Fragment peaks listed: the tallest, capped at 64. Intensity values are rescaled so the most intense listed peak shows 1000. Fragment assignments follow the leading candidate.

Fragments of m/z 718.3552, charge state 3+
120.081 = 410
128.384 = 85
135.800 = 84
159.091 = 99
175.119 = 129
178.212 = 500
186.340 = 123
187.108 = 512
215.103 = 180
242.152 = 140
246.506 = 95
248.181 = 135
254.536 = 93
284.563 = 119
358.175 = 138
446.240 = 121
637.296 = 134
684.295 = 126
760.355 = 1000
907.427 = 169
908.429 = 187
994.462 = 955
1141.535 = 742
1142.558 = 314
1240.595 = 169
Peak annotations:
120.081	F immonium
175.119	y1
187.108	a2
215.103	b2
242.152	internal LQ
446.240	y4
760.355	y7
907.427	y8
908.429	y8 isotope
994.462	y9
1141.535	y10
1142.558	b11-NH3
1240.595	y11
Rank 1: DVSEIAGLQVFSFGQEGVDR (prob. 90%)
Calculated mass: 2152.0437 Da | Intensity explained: 74% | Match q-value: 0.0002 | Taxon: Trichoplusia ni | Stretches of unproven order: D1-V2, S3-Q9, G14-E16, G17-D19

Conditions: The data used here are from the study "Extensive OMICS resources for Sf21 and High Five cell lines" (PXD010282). The study's record names Spodoptera frugiperda and Trichoplusia ni. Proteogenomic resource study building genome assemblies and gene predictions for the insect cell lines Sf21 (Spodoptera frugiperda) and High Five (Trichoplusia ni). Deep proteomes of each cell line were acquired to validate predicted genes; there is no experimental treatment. Sample details: strain: High Five; material: cells; extract: tryptic peptides, high pH reversed-phase prefractionated; method: MaxQuant Andromeda peak list, HCD FTMS. enzyme=trypsin. The peak lists were processed by MaxQuant, which moves fragments of known charge to their 1+ m/z.